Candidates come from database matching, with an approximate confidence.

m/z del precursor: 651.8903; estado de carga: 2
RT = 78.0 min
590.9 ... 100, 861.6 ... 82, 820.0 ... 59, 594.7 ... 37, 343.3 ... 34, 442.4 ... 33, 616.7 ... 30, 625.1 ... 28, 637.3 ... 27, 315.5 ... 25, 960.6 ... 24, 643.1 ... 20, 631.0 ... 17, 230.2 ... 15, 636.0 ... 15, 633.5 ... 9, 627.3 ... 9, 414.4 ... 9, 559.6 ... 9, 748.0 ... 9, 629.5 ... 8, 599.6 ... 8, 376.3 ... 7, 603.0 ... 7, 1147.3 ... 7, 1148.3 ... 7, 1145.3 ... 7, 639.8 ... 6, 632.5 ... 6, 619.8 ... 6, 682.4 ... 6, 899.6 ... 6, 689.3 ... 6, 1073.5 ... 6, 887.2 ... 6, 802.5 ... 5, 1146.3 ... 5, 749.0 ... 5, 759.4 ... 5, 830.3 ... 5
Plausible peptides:
#1 [TMT6plex]-LVPGYAGLQR - very high, 99%
Elemental formula: C57[13C]4H100N15[15N]O15
Explained intensity: 35%
Bonds covered: 4 of 9
From protein: CMP-N-acetylneuraminate-beta-galactosamide-alpha-2,3-sialyltransferase 2 (ST3GAL2, Q16842)
Observed mass: 1301.766 Da
Stretches of unproven order: P3-Y5, G7-R10
Fragment matches: 315.5 = a1, 343.3 = b1, 414.4 = a2, 442.4 = b2, 643.1 = prec-H2O++, 689.3 = y6-H2O, 759.4 = b5, 802.5 = a6, 830.3 = b6, 861.6 = y8, 960.6 = y9

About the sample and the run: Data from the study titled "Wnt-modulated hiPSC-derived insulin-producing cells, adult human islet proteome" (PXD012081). Sample origin: Homo sapiens. Recorded for this sample: run type: fraction series; material: hiPSC-derived pancreatic endocrine cells and adult pancreatic islets (mixed in TMT pool); extract: basic pH reversed-phase peptide fraction. Digested with trypsin. Acquisition details: instrument Orbitrap Fusion, fragmentation CID. Low-resolution MS/MS; allow 0.5 m/z on fragment masses.